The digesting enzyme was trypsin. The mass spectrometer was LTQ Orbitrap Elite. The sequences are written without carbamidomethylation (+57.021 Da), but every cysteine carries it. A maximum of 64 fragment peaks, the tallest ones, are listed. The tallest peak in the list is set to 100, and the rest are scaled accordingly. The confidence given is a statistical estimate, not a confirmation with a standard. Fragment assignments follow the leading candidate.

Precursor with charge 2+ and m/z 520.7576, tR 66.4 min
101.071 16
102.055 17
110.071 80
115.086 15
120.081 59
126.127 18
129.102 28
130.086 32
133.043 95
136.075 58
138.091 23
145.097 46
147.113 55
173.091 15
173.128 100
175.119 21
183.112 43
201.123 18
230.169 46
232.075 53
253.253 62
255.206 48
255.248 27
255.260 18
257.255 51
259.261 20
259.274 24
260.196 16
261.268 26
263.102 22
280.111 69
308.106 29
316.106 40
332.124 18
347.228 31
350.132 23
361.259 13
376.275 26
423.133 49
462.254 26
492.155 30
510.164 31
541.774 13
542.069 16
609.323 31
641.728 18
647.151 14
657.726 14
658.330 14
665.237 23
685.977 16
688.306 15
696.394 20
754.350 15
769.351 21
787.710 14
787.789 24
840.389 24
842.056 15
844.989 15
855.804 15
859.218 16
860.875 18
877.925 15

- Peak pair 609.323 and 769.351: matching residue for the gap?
  The gap amounts to 160.028; the matching residue is cysteine (C) with carbamidomethylation at residue mass 160.031.

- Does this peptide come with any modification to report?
  Modifications to report: none.

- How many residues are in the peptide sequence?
  Residues: 9.

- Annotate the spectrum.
  120.081  F immonium
129.102  y1-H2O
130.086  y1-NH3
133.043  C(cam) immonium
147.113  y1
173.128  a2
183.112  b2-H2O
201.123  b2
260.196  y2
332.124  internal FDS-H2O
347.228  y3
350.132  internal FDS
423.133  internal CFD
462.254  y4
510.164  internal CFDS
609.323  y5
769.351  y6
840.389  y7

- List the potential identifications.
  VTACFDSIK
Estimated confidence: 99%

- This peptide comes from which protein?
  Muscleblind (MGAL_10B064273, A0A8B6EUV7), residues 67 to 75.

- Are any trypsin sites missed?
  There are none.